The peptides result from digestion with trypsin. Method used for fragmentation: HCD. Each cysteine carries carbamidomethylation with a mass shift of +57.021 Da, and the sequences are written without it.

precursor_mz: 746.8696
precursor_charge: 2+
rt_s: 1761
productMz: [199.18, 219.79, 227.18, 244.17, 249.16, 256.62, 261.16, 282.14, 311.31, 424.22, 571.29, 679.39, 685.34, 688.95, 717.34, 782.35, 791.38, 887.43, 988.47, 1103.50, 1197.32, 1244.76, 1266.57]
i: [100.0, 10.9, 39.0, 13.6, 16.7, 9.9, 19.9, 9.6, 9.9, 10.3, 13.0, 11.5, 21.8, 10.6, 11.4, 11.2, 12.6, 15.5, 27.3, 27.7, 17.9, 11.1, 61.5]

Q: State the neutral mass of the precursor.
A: The m/z less the proton mass (1.00728), all multiplied by 2, is 1491.725 Da.

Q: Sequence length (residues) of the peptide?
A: Residue count: 12.

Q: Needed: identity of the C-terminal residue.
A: Lysine, i.e. K.

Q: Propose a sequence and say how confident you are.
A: ILYDTTTNFYNK
P(correct): 99%

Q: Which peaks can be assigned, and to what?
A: 199.18: a2 | 1266.57: y10 | 227.18: b2 | 1103.50: y9 | 988.47: y8 | 685.34: y5 | 261.16: y2 | 887.43: y7 | 571.29: y4 | 424.22: y3

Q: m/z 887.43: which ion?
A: m/z: 887.43 | Ion: y7 | Description: the last 7 residues (TTNFYNK), charge 1+

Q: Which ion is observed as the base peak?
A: The signal at m/z 199.18 is annotated a2: the first 2 residues (IL), charge 1+, minus CO.

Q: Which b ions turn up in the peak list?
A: b2.

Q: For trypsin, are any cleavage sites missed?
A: Count: 0.